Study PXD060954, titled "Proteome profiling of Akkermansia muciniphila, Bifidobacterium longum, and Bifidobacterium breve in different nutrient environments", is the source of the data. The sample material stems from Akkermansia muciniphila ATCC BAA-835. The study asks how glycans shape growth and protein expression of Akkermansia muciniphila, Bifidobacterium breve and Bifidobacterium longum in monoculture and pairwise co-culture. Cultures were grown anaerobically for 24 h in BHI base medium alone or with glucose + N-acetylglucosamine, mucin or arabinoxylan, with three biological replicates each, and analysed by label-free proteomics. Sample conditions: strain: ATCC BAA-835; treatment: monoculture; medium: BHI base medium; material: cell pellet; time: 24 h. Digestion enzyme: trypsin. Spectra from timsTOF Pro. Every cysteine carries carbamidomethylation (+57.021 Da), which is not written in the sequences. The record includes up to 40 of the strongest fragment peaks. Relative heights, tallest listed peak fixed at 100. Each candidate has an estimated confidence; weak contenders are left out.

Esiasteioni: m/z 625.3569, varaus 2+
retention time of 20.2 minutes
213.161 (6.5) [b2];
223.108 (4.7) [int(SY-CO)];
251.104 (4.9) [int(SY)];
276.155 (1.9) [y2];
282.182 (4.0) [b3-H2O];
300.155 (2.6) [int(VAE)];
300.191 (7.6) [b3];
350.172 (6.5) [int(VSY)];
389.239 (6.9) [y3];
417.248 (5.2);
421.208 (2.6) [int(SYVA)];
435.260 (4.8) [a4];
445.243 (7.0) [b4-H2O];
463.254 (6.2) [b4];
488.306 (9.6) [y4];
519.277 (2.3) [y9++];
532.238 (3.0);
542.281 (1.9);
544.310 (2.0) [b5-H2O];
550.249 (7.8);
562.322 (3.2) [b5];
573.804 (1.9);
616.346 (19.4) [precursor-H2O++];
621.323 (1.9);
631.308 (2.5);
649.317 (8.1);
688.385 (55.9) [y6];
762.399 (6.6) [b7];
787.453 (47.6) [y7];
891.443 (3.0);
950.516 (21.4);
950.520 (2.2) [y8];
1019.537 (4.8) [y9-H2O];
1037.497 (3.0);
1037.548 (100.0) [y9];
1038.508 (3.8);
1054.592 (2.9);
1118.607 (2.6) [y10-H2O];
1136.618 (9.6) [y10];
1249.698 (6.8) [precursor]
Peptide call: LVSYVAEVLEK
Confidence in the match: 99%
Mods: none
Elemental formula: C58H96N12O18
Calculated mass: 1248.6966 Da
Precursor error: +2.2 ppm
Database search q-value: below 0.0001
Protein: Tetratricopeptide TPR_2 repeat protein (Amuc_0544, B2UP12)
Protein's organism: Akkermansia muciniphila
Neutral mass: 1248.699 Da
Order taken from the database: A6-E7, E10-K11